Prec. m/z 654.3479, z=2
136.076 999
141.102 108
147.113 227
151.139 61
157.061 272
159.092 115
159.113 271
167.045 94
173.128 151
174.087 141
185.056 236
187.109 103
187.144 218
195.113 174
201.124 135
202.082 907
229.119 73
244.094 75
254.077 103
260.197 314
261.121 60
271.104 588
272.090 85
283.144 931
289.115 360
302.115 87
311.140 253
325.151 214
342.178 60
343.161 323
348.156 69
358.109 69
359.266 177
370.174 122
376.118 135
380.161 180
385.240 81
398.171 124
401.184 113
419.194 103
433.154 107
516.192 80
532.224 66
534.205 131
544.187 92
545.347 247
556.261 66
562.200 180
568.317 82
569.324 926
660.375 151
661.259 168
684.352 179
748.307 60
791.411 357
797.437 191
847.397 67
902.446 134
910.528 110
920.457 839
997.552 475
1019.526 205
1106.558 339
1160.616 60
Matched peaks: 151.139: y1 | 385.240: y3 | 569.324: y5 | 684.352: y6 | 797.437: y7 | 910.528: y8 | 997.552: y9 | 1160.616: y10 | 311.140: b2 | 398.171: b3 | 380.161: b3-H2O | 283.144: a2 | 370.174: a3 | 348.156: int(PSY) | 419.194: int(PSYA) | 136.076: imm Y
Assignment: FYSLLDPSYAK[Label:2H(4)], probability 0.99
Mods: a SILAC label on K11; Mass error: +5.0 ppm; Intensity explained: 34%; Backbone bonds with an ion: 8 of 10; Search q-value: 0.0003; Residues the ladder does not order: P7-S8, Y9-A10

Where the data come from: The biological material was derived from Homo sapiens. Experimental condition: strain: HAP1; material: cells; dose: 5 µM; time: 4 hours; extract: diGly (ubiquitin remnant) peptide enrichment. Enzymatic digestion was performed using trypsin. The peptide ions were fragmented by HCD; the mass spectrometer was Q Exactive Plus.